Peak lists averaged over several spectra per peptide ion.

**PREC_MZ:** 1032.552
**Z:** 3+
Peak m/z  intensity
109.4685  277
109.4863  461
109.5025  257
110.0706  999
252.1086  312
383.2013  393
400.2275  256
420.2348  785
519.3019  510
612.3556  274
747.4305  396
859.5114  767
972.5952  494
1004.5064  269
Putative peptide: (+304.21)-DVLNILHNLQGDLVGADVVEYNPQR 0.90
Mods: an iTRAQ 8-plex tag on the N-terminus | Elemental formula: C129[13C]7H219N38[15N]O43 | Source protein: Arginase 2, chloroplastic/mitochondrial (ARGAH2, Q9ZPF5) | Position in protein: 296-320
Ions assigned: 110.0706 [immonium H], 252.1086 [int HN], 383.2013 [y3-NH3], 400.2275 [y3], 420.2348 [b1], 519.3019 [b2], 612.3556 [b8^2], 859.5114 [b5], 972.5952 [b6], 1004.5064 [y8]

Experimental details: Biological source: Arabidopsis thaliana. Fragmentation = HCD.